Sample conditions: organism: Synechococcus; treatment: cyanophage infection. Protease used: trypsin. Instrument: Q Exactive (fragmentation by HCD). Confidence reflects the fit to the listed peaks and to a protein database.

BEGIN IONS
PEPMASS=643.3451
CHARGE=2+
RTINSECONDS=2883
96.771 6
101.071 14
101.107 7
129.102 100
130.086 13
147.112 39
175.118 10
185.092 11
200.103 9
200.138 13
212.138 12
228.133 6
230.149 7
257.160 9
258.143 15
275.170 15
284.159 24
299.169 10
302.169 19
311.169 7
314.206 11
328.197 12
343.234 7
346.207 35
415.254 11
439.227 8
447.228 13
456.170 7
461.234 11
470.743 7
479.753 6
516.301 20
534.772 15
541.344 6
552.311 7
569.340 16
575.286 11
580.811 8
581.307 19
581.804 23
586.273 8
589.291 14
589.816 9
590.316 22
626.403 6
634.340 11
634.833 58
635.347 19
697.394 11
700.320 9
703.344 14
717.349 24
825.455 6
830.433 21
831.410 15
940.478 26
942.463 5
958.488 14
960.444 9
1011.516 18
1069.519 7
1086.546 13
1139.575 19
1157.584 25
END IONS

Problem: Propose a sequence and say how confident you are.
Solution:
1) KAQQIQQDAQK (prob. 99%)

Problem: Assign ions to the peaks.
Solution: 129.10 is y1-H2O; 634.83 is precursor-NH3^2+; 147.11 is y1; 346.21 is y3; 940.48 is b8; 1157.58 is y10; 717.35 is y6; 830.43 is y7; 1139.58 is b10; 1011.52 is b9; 569.34 is b5; 258.14 is y2-NH3; 534.77 is y9-H2O^2+; 275.17 is y2; 101.07 is imm(Q); 589.29 is y5; 958.49 is y8; 130.09 is y1-NH3; 200.14 is b2; 1086.55 is y9; 328.20 is b3; 461.23 is y4; 634.34 is precursor-H2O^2+; 697.39 is b6; 700.32 is y6-NH3; 200.10 is internal AQ; 257.16 is y2-H2O; 439.23 is b4-NH3; 470.74 is b8^2+; 552.31 is b5-NH3; 311.17 is b3-NH3; 1069.52 is y9-NH3; 101.11 is a1; 825.46 is b7; 479.75 is y8^2+; 541.34 is a5

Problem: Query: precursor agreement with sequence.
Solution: We calculate m/z 643.3466, so the error is -2.3 ppm.